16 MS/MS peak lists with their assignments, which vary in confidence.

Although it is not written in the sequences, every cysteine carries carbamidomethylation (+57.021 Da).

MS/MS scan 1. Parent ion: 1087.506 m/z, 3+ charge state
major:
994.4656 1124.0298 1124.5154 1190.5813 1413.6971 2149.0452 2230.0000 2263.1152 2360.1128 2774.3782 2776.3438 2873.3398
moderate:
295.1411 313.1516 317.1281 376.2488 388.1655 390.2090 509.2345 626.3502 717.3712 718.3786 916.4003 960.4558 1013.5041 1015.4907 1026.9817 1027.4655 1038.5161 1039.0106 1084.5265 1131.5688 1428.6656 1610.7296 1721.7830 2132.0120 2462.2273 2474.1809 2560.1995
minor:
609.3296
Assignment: unidentified

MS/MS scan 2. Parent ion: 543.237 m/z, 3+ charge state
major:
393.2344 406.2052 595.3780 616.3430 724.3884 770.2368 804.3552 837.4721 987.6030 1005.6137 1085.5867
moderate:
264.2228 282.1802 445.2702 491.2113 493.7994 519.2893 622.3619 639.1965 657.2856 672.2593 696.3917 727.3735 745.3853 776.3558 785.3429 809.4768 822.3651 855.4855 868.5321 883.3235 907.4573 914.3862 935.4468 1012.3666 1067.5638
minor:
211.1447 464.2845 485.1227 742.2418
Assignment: none found

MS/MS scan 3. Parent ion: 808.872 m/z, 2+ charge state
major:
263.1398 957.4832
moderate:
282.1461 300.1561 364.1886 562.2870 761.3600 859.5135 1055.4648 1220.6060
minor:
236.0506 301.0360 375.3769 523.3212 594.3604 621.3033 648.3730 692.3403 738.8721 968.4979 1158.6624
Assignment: YSIPTGGPNPT[+79.9663]GTFK (prob. 20%); else YSIPTGGPNPTGT[+79.9663]FK (prob. 20%); else something else (prob. 60%)
Annotation (top candidate): 364.19 [b_3], 562.29 [b_5], 957.48 [y_10-H3PO4], 1055.46 [y_10]

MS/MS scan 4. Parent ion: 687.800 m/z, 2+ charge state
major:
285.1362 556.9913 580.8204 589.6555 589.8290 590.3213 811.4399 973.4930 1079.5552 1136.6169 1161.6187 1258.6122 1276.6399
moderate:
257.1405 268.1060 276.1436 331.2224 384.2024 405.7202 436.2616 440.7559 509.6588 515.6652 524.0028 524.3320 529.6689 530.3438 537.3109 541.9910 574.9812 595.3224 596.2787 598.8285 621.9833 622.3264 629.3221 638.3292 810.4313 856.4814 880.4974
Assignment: unidentified

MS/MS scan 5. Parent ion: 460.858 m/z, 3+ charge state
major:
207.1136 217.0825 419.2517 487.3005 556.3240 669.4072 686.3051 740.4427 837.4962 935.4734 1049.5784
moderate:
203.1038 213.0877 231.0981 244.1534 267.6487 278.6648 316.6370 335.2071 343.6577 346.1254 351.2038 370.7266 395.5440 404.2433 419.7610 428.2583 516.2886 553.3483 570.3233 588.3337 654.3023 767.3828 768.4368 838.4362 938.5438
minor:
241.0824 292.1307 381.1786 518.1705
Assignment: unassigned

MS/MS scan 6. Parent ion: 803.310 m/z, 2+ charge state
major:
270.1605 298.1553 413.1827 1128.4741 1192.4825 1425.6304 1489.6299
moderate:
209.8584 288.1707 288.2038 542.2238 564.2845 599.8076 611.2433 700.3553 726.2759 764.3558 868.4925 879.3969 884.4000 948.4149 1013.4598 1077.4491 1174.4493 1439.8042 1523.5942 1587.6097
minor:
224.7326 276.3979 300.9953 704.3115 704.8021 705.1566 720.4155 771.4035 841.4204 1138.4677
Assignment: unknown

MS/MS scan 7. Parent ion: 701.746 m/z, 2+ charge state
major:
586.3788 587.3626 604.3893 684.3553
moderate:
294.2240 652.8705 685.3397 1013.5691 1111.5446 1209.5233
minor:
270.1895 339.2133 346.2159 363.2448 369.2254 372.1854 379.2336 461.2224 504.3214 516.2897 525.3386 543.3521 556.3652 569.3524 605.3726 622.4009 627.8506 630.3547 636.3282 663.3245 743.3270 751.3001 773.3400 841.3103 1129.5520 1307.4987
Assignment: unidentified

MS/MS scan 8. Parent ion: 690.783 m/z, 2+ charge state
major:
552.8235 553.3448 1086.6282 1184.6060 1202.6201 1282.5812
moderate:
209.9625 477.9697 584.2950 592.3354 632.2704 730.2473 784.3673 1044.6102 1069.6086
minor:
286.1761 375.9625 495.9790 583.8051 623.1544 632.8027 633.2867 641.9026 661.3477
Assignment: no reliable match

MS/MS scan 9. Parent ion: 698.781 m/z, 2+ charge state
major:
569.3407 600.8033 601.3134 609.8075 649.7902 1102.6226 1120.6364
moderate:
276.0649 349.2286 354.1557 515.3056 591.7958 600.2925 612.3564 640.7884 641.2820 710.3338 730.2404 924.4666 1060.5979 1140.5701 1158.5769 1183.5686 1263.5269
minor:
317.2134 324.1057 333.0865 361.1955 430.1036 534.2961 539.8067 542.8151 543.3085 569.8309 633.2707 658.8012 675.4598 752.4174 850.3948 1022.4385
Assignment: S[+79.9663]RAY[+79.9663]M[+15.9949]PPRSR (prob. 40%); else something else (prob. 60%)
Annotation: 324.11 [b_2], 515.31 [y_4], 612.36 [y_5], 649.79 [p-H3PO4²⁺]

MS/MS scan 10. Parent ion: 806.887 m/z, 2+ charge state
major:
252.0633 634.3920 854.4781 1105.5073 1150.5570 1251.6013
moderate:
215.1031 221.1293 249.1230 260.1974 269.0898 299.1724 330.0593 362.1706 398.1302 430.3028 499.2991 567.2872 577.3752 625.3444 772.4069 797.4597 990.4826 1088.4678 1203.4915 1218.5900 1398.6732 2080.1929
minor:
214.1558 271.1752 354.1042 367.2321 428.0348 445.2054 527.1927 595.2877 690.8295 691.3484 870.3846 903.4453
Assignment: unidentified

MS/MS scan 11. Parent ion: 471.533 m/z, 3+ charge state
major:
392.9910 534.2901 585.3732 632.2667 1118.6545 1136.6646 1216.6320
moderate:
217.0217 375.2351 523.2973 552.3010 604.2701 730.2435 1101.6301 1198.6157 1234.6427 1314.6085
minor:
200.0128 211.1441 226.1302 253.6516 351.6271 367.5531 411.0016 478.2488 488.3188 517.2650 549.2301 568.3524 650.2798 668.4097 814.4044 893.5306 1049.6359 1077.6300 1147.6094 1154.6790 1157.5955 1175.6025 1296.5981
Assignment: no confident match

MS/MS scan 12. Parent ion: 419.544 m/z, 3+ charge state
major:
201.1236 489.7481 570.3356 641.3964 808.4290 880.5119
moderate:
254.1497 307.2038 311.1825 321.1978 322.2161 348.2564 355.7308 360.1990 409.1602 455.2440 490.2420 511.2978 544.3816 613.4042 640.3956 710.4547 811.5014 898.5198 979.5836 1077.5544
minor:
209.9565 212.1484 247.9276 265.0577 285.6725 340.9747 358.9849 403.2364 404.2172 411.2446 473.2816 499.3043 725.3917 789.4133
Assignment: no reliable match

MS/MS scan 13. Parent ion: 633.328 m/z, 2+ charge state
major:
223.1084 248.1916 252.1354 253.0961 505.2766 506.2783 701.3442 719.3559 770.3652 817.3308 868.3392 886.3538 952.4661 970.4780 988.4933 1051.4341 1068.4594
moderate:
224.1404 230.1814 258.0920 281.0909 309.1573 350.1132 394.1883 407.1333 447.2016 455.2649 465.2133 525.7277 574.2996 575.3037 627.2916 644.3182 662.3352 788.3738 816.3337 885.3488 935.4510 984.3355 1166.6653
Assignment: none found

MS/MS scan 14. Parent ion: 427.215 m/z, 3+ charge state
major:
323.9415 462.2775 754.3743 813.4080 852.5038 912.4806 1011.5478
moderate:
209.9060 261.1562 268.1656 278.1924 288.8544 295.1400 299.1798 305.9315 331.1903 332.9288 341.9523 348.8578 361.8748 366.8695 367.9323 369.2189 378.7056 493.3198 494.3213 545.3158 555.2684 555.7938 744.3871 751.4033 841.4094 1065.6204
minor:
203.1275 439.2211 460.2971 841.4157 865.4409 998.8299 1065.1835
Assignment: no reliable match

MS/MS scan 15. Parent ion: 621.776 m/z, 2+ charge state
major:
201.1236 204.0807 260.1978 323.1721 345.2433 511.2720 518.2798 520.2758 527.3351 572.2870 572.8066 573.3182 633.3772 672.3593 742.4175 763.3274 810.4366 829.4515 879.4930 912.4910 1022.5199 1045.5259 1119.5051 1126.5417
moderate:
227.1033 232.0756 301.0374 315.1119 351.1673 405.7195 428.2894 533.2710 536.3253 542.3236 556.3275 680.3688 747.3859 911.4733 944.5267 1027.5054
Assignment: no peptide assigned

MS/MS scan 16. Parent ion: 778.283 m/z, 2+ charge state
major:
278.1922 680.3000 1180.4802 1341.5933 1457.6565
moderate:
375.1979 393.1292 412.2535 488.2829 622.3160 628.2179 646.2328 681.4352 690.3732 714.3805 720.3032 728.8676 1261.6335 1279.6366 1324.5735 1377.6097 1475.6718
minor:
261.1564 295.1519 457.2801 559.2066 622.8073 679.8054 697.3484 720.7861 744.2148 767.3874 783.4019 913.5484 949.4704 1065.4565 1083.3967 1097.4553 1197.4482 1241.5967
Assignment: not identified

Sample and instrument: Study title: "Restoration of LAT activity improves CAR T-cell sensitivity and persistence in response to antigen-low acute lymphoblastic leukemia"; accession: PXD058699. The sample under study is from Homo sapiens. The protease here was trypsin. Instrument for these spectra: Q Exactive HF-X. Charge deconvolution was applied to those fragments whose charge was readable.